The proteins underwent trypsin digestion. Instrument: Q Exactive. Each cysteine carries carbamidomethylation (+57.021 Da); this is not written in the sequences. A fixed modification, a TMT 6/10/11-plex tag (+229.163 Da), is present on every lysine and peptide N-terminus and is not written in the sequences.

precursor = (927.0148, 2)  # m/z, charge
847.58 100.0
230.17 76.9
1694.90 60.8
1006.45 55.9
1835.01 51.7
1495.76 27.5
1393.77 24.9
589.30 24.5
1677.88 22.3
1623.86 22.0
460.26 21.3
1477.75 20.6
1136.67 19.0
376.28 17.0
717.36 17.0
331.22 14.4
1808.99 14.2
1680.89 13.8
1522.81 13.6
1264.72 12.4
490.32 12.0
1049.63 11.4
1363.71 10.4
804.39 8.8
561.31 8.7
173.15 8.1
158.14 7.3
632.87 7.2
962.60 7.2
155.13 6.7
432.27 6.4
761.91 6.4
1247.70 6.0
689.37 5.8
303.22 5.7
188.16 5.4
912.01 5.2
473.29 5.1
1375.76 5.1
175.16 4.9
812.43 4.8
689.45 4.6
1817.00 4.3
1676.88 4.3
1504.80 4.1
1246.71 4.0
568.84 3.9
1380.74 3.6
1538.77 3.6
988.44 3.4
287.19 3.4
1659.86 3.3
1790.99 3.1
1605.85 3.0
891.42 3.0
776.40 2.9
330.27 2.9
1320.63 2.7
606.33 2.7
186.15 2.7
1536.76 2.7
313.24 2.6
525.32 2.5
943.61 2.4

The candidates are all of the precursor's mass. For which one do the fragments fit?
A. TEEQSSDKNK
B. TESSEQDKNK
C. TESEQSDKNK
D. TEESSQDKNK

A fits best.

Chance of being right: 0.99
Annotated peaks: tag ion 230.17; a1 303.22; b1 331.22; y1 376.28; a2 432.27; b2 460.26; y2-NH3 473.29; y2 490.32; y5 2+ 525.32; a3 561.31; y6 2+ 568.84; b3 589.30; y7 2+ 632.87; a4 689.37; b4 717.36; y9 2+ 761.91; a5 776.40; b5 804.39; y3 847.58; b6 891.42; y4 962.60; b7-H2O 988.44; b7 1006.45; y5 1049.63; y6 1136.67; y7-H2O 1246.71; y7-NH3 1247.70; y7 1264.72; b8 1363.71; y8-H2O 1375.76; y8 1393.77; b9 1477.75; y9-H2O 1504.80; y9 1522.81